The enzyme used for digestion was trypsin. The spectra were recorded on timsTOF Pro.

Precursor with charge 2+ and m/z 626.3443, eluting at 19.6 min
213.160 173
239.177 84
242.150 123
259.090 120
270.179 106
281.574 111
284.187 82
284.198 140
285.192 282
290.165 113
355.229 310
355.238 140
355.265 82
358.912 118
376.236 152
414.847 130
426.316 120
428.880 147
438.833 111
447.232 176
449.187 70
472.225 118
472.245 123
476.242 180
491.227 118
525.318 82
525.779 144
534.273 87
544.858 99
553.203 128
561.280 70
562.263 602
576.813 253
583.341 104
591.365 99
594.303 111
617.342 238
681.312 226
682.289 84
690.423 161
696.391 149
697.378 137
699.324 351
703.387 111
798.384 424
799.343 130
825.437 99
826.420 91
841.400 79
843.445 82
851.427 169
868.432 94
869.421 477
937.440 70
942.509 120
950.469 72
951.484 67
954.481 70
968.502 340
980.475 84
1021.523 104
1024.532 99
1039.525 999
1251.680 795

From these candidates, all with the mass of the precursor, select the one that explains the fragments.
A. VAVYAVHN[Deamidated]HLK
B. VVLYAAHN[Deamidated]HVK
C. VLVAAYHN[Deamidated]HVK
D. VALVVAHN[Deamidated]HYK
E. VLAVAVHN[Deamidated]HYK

Answer: E
Per candidate, the matched b and y ions number 2 for A, 1 for B, 5 for C, 9 for D and 12 for E.

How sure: 98%
Labelled peaks: 447.232 y3+ | 562.263 y4+ | 699.324 y5+ | 798.384 y6+ | 869.421 y7+ | 968.502 y8+ | 1039.525 y9+ | 576.813 y10++ | 213.160 b2+ | 284.198 b3+ | 690.423 b7+ | 942.509 b9+ | 682.289 y5-NH3+ | 951.484 y8-NH3+ | 476.242 y8-NH3++ | 617.342 parent-H2O++ | 1251.680 parent+ | 242.150 internal AVA | 270.179 internal VAV